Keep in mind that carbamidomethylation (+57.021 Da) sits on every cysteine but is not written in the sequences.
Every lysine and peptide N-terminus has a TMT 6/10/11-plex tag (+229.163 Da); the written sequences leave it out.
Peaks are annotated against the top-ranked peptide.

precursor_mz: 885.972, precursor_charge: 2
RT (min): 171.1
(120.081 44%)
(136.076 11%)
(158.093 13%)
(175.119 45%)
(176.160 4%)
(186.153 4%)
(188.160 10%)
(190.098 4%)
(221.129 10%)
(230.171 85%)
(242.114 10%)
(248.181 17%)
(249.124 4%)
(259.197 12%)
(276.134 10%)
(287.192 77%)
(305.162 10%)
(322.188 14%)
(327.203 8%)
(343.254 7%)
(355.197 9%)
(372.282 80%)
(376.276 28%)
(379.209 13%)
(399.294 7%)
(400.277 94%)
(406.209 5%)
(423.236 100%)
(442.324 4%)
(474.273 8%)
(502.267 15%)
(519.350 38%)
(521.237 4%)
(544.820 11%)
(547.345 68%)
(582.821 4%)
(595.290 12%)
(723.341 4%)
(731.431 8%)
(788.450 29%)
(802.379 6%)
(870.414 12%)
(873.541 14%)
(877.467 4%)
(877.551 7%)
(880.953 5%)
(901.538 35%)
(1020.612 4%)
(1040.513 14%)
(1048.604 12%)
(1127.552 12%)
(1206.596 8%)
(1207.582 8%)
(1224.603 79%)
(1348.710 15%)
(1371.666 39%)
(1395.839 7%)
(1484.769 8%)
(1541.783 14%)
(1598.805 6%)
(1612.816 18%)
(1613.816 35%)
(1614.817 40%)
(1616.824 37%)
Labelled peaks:
175.119	y1
322.188	y2
423.236	y3
595.290	y5
723.341	y6
870.414	y7
1040.513	y9
1127.552	y10
1224.603	y11
1371.666	y12
1484.769	y13
287.192	b1
400.277	b2
547.345	b3
731.431	b5
788.450	b6
901.538	b7
1048.604	b8
1348.710	b11
158.093	y1-17
305.162	y2-17
406.209	y3-17
521.237	y4-17
1206.596	y11-18
1207.582	y11-17
259.197	a1
372.282	a2
519.350	a3
873.541	a7
1020.612	a8
877.467	precursor-17^2+
221.129	TF-28 internal
242.114	PSG internal
249.124	TF internal
276.134	FQ internal
355.197	PSGL internal
502.267	PSGLF internal
120.081	imm. F
230.171	cleaved tag
Best match: GIFPSGLFQGDTFR, 0.99
PTMs: only the fixed ones
Theoretical neutral mass: 1769.9304 Da
Explained intensity: 77%
Cleavages seen: 12 of 13
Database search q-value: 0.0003
Measured neutral mass: 1769.929 Da
Order taken from the database: G10-D11

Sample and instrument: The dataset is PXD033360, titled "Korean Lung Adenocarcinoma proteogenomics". The sample derives from Homo sapiens. Recorded for this sample: material: lung tissue; clinical group: never-smoker lung adenocarcinoma without EGFR or ALK alteration; extract: tryptic peptides, high-pH reversed-phase fraction, global proteome; fraction: 23. Digestion of the proteins employed trypsin. The spectra come from Q Exactive, and fragmentation was by HCD.